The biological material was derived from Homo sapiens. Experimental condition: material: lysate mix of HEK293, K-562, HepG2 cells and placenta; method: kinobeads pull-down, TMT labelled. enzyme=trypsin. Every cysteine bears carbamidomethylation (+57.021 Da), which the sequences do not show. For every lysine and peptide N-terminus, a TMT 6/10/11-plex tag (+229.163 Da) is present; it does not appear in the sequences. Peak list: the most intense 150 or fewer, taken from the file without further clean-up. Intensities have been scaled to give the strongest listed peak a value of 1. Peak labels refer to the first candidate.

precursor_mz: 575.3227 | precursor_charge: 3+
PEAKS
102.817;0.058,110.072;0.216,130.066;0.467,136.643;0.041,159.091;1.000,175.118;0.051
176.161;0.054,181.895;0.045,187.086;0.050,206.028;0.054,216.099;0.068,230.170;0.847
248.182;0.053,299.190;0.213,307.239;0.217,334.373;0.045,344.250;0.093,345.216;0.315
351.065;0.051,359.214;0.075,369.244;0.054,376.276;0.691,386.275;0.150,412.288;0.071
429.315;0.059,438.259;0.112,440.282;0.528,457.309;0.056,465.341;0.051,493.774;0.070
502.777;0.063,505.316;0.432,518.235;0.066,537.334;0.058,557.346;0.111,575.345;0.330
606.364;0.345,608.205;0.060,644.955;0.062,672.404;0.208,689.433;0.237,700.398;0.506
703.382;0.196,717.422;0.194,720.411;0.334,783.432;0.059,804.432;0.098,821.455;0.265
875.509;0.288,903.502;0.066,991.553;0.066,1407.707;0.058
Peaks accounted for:
- imm. W, 159.091
- int. TN, 216.099
- cleaved tag, 230.170
- b4++, 359.214
- y1, 376.276
- b1, 386.275
- a2, 429.315
- b2-NH3, 440.282
- b2, 457.309
- b6-H2O++, 493.774
- b6++, 502.777
- y2, 505.316
- int. APYW, 518.235
- b3-NH3, 537.334
- y3, 606.364
- a4, 689.433
- b4-NH3, 700.398
- y4-NH3, 703.382
- b4, 717.422
- y4, 720.411
- y5-NH3, 804.432
- y5, 821.455
- a5, 875.509
- b5, 903.502
Putative IDs:
1. RAPYWTNTEK	99%
Modifications: only the fixed ones | Molecular formula: C73[13C]8H124N18[15N]2O21 | Precursor error: +0.2 ppm | Intensity explained: 67% | Residues the ladder does not order: P3-Y4